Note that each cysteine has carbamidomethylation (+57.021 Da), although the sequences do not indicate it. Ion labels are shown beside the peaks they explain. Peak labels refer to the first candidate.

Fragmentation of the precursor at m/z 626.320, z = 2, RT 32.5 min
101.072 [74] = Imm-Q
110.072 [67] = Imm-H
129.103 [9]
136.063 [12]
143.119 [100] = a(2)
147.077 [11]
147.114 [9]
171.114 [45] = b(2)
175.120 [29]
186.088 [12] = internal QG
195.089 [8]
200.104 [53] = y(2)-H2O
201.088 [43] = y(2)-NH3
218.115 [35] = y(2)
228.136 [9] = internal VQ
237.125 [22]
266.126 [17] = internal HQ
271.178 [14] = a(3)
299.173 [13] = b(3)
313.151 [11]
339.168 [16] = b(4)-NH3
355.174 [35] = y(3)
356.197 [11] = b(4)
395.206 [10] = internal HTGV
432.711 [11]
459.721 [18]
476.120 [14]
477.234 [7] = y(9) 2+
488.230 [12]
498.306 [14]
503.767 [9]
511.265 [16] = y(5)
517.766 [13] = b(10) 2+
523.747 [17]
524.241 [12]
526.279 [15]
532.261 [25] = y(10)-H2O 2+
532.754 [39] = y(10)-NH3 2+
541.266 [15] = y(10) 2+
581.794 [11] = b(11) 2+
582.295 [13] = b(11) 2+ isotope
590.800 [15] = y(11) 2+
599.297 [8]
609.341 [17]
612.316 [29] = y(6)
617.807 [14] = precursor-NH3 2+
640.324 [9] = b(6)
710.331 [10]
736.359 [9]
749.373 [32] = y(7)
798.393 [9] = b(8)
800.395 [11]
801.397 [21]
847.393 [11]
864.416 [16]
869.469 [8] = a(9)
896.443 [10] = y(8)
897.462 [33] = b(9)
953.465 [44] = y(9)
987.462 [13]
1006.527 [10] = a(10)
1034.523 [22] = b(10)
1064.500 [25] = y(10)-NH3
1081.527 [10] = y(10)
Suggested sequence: AVQGFHTGVHQA
Certainty: 0.99
Mods: none
Molecular formula: C55H82N18O16
Intensity explained: 73%
Cleavages seen: 11 of 11
From protein: Suprabasin (SBSN, Q6UWP8)
Residues: 476-487
Protein's organism: Homo sapiens
Observed mass: 1250.625 Da

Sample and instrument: This sample is of Homo sapiens origin. Fragmentation = HCD.